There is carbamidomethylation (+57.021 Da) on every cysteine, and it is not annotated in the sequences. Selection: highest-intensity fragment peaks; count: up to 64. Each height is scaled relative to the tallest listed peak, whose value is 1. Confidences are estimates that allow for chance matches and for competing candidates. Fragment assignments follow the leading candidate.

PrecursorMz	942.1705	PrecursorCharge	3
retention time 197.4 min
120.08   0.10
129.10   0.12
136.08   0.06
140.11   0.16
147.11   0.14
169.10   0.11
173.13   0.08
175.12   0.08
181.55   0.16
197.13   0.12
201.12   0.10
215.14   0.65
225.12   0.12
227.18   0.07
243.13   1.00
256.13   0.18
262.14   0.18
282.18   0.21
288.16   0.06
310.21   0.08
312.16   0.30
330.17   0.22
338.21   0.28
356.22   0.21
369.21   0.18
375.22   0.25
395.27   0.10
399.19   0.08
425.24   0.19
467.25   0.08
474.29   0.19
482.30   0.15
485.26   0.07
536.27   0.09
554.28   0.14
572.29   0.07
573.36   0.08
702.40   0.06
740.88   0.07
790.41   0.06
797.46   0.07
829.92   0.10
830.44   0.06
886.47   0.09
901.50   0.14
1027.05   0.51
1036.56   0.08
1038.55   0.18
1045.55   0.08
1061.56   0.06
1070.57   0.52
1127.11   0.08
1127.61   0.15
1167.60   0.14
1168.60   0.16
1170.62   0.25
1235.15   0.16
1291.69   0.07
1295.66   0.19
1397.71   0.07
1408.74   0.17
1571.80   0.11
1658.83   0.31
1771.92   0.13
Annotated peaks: 147.11 y1 +K; 262.14 y2 +D; 375.22 y3 +L; 474.29 y4 +V; 573.36 y5 +V; 702.40 y6 +E; 901.50 y8 +AQ; 1038.55 y9 +H; 1167.60 y10 +E; 1295.66 y11 +Q; 1408.74 y12 +L; 1571.80 y13 +Y; 1658.83 y14 +S; 829.92 y14++; 1771.92 y15 +L; 886.47 y15++; 1027.05 y18++ +PAL; 1070.57 y19++ +S; 1127.11 y20++ +I; 1170.62 y21++ +S; 1235.15 y22++ +E; 1291.69 y23++ +L; 243.13 b2 +EL; 356.22 b3 +L; 485.26 b4 +E; 572.29 b5 +S; 129.10 y1-H2O; 1061.56 y19-H2O++; 225.12 b2-H2O; 338.21 b3-H2O; 467.25 b4-H2O; 554.28 b5-H2O; 215.14 a2; 169.10 internal-PA; 173.13 internal-SI-CO; 201.12 internal-SI; 227.18 internal-LL; 256.13 internal-SPA; 282.18 internal-PAL; 288.16 internal-SIS; 312.16 internal-LES-H2O; 330.17 internal-LES; 369.21 internal-ISPA; 395.27 internal-PALL; 482.30 internal-PALLS; 136.08 immonium Y; 1127.61 y20++ isotope; 1168.60 y10 isotope
Candidate peptides:
1. ELLESISPALLSYLQEHAQEVVLDK (almost certain, 99%)
Modified residues: none
Bond coverage: 20 of 24
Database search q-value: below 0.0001
Order not fixed by the main ion series: E1-L2, P8-L10, A18-Q19

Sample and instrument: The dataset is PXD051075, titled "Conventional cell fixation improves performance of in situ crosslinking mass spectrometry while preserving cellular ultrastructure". Species in the dataset: Escherichia coli and Homo sapiens. Conditions of this sample: strain: A549; material: cells; treatment: 4% formaldehyde fixation; dose: 1 mM labeling reagent; time: 30 min labeling; medium: Ham's F-12K with 10% FBS. Digestion was done with trypsin. For these measurements the instrument was Orbitrap Eclipse and fragmentation was done by HCD.